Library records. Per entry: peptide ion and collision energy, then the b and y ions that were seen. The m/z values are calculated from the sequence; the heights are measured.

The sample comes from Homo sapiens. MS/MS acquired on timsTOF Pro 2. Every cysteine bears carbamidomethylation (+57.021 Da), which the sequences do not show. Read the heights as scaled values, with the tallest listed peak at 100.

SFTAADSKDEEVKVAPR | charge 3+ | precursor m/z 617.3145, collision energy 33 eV
• 343.209 / 49 [y3]
• 442.277 / 34 [y4]
• 462.209 / 64 [b9(2+)]
• 521.780 / 100 [y9(2+)]
• 570.372 / 71 [y5]
• 585.828 / 57 [y10(2+)]
• 593.257 / 16 [b6]
• 629.344 / 57 [y11(2+)]
• 722.376 / 92 [y13(2+)]
• 798.483 / 66 [y7]
• 808.384 / 44 [b8]
• 808.418 / 66 [y15(2+)]
• 927.526 / 46 [y8]
• 1042.553 / 18 [y9]
• 1181.496 / 16 [b11]

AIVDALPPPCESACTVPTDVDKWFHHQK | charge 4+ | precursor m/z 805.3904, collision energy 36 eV
• 284.197 / 11 [b3]
• 399.224 / 14 [b4]
• 412.230 / 26 [y3]
• 470.261 / 100 [b5]
• 505.770 / 52 [y7(2+)]
• 549.289 / 39 [y4]
• 563.283 / 52 [y8(2+)]
• 583.345 / 46 [b6]
• 612.817 / 36 [y9(2+)]
• 670.331 / 85 [y10(2+)]
• 680.398 / 22 [b7]
• 696.358 / 32 [y5]
• 769.381 / 27 [y12(2+)]
• 777.451 / 64 [b8]
• 818.915 / 54 [y13(2+)]
• 869.439 / 41 [y14(2+)]
• 882.437 / 12 [y6]
• 949.454 / 56 [y15(2+)]
• 984.973 / 23 [y16(2+)]
• 1010.532 / 25 [y7]
• 1028.489 / 38 [y17(2+)]
• 1034.534 / 24 [b10]
• 1163.577 / 26 [b11]
• 1169.059 / 12 [b22(2+)]
• 1221.552 / 36 [y20(2+)]
• 1250.609 / 12 [b12]
• 1262.098 / 50 [b23(2+)]
• 1270.078 / 28 [y21(2+)]
• 1440.702 / 10 [y11]
• 1537.755 / 38 [y12]

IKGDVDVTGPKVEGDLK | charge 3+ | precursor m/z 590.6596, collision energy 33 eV
• 260.197 / 96 [y2]
• 330.682 / 10 [y6(2+)]
• 432.245 / 60 [y4]
• 522.290 / 33 [y10(2+)]
• 561.288 / 43 [y5]
• 571.824 / 41 [y11(2+)]
• 628.330 / 34 [b6]
• 629.338 / 22 [y12(2+)]
• 660.356 / 32 [y6]
• 727.398 / 50 [b7]
• 755.891 / 79 [b15(2+)]
• 764.896 / 15 [y15(2+)]
• 788.451 / 10 [y7]
• 828.944 / 100 [y16(2+)]
• 885.504 / 45 [y8]
• 942.525 / 88 [y9]
• 1043.573 / 35 [y10]
• 1142.642 / 10 [y11]
• 1257.668 / 49 [y12]